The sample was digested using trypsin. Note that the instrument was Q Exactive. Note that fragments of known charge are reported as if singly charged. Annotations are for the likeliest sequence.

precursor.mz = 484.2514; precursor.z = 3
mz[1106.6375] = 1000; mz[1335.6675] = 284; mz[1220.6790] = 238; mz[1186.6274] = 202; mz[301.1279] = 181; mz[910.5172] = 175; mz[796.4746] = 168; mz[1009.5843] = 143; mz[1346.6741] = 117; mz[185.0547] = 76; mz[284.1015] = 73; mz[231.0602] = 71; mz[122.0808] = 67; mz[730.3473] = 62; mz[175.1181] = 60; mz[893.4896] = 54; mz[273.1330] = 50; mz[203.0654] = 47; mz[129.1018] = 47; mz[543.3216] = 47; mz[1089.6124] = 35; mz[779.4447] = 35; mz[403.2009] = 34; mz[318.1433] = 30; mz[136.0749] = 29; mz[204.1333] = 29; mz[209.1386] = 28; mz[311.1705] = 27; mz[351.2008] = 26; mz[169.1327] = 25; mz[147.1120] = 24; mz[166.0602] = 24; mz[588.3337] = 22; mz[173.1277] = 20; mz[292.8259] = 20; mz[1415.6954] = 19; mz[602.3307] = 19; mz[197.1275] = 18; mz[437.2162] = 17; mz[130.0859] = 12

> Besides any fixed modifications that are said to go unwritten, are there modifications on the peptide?
No modification to report.

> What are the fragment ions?
  175.12 y1 +R
  543.32 y5
  796.47 y7 +PR
  910.52 y8 +N
  1009.58 y9 +V
  1106.64 y10 +P
  1220.68 y11 +N
  231.06 b2 +DD
  779.44 y7-NH3
  893.49 y8-NH3
  1089.61 y10-NH3
  602.33 y11-NH3++
  203.07 a2
  169.13 int(PV-CO)
  197.13 int(PV)
  311.17 int(NPV)

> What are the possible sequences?
DDNPVNPRPGTLR (secure, 99%)

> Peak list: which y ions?
y1, y5, y7, y8, y9, y10 and y11.

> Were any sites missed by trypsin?
There are none.

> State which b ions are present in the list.
b2.

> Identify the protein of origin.
Probable pectate lyase 1 (At1g04680, Q940Q1), residues 127 to 139.